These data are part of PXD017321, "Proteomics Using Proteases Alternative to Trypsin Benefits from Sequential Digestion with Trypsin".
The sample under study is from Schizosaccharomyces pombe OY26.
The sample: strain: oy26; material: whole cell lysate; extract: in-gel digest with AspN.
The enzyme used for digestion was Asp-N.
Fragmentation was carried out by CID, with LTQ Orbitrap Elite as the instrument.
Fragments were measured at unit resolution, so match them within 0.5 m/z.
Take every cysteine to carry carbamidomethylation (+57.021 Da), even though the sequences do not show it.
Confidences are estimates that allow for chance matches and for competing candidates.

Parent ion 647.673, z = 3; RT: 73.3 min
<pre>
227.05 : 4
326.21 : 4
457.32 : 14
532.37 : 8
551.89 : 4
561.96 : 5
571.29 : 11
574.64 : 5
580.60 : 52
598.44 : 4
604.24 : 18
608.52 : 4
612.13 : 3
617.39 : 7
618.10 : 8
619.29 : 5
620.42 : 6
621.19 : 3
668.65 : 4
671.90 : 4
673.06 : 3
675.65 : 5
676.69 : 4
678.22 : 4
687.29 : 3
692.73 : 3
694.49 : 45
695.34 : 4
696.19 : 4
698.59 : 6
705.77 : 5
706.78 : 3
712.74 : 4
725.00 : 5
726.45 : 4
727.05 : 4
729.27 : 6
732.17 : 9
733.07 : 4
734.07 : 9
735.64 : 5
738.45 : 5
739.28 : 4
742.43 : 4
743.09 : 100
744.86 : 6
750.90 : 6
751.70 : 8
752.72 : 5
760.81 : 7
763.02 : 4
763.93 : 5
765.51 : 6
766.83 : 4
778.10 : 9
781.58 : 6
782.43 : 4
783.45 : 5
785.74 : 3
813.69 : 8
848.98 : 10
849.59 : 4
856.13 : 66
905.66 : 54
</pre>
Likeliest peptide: DEAAAAVRVTRESQPEVL
Probability correct: 0.99
Other possibilities: none
Mods: none; Theoretical neutral mass: 1939.9963 Da; Protein: Heat shock protein 104 (hsp104, O94641); Precursor neutral mass: 1939.997 Da; Stretches of unproven order: D1-E2, A5-Q14, P15-E16
Fragment assignments:
* 457.32 = y4
* 571.29 = b11^2+ or b16^3+
* 604.24 = b17^3+
* 734.07 = b14-H2O^2+ or y13-NH3^2+
* 743.09 = b14^2+
* 778.10 = y14^2+
* 848.98 = y16^2+
* 856.13 = b16^2+
* 905.66 = b17^2+